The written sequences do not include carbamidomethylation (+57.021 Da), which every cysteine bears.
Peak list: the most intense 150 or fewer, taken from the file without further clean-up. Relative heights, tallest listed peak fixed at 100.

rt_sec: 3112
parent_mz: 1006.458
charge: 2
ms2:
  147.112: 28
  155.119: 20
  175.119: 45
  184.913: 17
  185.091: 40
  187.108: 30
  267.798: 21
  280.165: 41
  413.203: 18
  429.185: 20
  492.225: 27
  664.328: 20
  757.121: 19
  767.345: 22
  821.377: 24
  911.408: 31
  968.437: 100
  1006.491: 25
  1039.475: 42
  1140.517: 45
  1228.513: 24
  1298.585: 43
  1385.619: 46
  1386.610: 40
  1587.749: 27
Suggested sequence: DVDPSLSSATAGGSFQDTEK [0.90]
Molecular formula: C83H130N22O36
Monoisotopic mass: 2010.9018 Da
Share of listed intensity explained: 60%
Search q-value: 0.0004
Source protein: Protein AHNAK2 (AHNAK2, Q8IVF2)
Residues whose order the peaks leave open: D1-L6, S8-A9, G13-Q16, D17-E19
What each peak is:
147.112 y1
185.091 internal PS
187.108 a2
413.203 internal DPSL
492.225 y4
911.408 y8
968.437 y9
1039.475 y10
1140.517 y11
1298.585 y13
1385.619 y14
1386.610 y14 isotope

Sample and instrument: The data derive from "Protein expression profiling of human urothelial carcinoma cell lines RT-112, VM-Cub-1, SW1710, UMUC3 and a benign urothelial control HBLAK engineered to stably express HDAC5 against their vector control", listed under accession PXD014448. The origin of the sample is Homo sapiens. The peptides result from digestion with trypsin. Which instrument and fragmentation? Q Exactive and HCD.